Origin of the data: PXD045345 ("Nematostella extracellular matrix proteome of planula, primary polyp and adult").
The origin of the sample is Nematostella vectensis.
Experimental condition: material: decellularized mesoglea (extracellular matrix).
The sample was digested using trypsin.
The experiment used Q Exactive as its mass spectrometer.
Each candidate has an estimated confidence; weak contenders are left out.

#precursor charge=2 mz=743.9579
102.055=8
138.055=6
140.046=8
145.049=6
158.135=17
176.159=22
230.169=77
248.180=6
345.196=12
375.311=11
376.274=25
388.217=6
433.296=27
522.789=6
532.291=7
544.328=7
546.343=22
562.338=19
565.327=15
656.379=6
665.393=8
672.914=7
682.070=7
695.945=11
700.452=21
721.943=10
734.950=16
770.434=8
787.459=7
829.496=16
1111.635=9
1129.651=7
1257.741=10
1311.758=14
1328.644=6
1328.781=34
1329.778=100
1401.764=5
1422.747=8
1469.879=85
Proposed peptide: [TMT6plex]-STNVRPLNK[TMT6plex]
Confidence: probable
PTMs: a TMT 6/10/11-plex tag on the N-terminus and a TMT 6/10/11-plex tag on K9; Monoisotopic mass: 1485.9033 Da; Mass error: -1.4 ppm; Bonds covered: 3 of 8; From protein: Dimethylglycine dehydrogenase, mitochondrial (NEMVEDRAFT_v1g243380, A7S7H8); Location: 39-47; Species: Nematostella vectensis
Matched peaks: 230.169 = whole tag, 376.274 = y1+, 532.291 = b3+, 700.452 = y4+, 734.950 = precursor-H2O++, 770.434 = b5-NH3+, 787.459 = b5+, 1111.635 = b8+